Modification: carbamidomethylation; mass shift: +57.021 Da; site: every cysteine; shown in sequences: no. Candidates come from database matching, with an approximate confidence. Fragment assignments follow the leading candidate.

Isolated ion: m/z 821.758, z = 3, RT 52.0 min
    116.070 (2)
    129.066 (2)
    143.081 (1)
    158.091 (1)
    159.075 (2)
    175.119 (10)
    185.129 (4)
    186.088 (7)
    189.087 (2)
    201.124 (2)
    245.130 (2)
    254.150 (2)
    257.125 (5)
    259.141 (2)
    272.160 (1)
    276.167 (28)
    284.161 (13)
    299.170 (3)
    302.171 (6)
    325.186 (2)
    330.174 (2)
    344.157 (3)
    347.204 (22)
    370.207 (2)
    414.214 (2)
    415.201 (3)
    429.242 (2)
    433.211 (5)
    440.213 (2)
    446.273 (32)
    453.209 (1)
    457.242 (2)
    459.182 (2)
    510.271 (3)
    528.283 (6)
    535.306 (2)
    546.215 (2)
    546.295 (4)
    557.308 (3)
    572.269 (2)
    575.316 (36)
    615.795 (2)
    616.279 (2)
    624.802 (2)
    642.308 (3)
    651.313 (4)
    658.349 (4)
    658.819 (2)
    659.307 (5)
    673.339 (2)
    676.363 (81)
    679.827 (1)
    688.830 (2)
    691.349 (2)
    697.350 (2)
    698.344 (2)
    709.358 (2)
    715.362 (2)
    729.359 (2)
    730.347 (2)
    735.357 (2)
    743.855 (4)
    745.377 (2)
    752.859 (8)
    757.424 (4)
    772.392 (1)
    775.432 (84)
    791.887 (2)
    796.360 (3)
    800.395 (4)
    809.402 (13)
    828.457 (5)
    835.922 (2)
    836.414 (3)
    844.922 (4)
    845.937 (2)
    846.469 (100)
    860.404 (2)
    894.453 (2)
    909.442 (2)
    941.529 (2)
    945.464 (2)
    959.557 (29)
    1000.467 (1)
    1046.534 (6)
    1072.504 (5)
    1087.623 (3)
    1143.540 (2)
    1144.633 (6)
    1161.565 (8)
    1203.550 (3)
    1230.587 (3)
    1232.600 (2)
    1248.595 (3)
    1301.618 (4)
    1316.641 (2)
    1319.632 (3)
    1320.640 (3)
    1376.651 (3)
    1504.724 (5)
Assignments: 175.119 y1; 276.167 y2; 347.204 y3; 446.273 y4; 575.316 y5; 676.363 y6; 775.432 y7; 846.469 y8; 959.557 y9; 1144.633 y11; 189.087 b2; 302.171 b3; 433.211 b4; 546.295 b5; 709.358 b6; 1046.534 b9; 1161.565 b10; 1248.595 b11; 624.802 b11++; 1319.632 b12; 1376.651 b13; 688.830 b13++; 1504.724 b14; 752.859 b14++; 809.402 b15++; 844.922 b16++; 894.453 b17++; 158.091 y1-NH3; 259.141 y2-NH3; 330.174 y3-NH3; 429.242 y4-NH3; 557.308 y5-H2O; 658.349 y6-H2O; 757.424 y7-H2O; 828.457 y8-H2O; 535.306 y10-H2O++; 284.161 b3-H2O; 415.201 b4-H2O; 528.283 b5-H2O; 691.349 b6-H2O; 1230.587 b11-H2O; 615.795 b11-H2O++; 1301.618 b12-H2O; 651.313 b12-H2O++; 679.827 b13-H2O++; 743.855 b14-H2O++; 800.395 b15-H2O++; 835.922 b16-H2O++; 836.414 b16-NH3++; 129.066 internal AG; 159.075 internal SA; 185.129 internal LA; 186.088 internal GQ; 201.124 internal IS; 245.130 internal IM; 254.150 internal AVT-H2O; 257.125 internal AGQ; 272.160 internal AVT; 299.170 internal GQL; 344.157 internal SAGQ; 370.207 internal AGQL; 414.214 internal LYH; 453.209 internal HISD; 1320.640 b12 M+1
Call: STIMLYHISDSAGQLAVTEVATR (prob. 99%)
Modifications: none
Elemental formula: C106H175N29O36S
Monoisotopic mass: 2462.2475 Da
Protein match: Advillin (AVIL, O75366)
Species: Homo sapiens
Observed mass: 2462.252 Da
Residues the ladder does not order: S1-T2, H7-S9

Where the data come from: Organism(s): Homo sapiens. Proteins were digested with trypsin. Method used for fragmentation: HCD.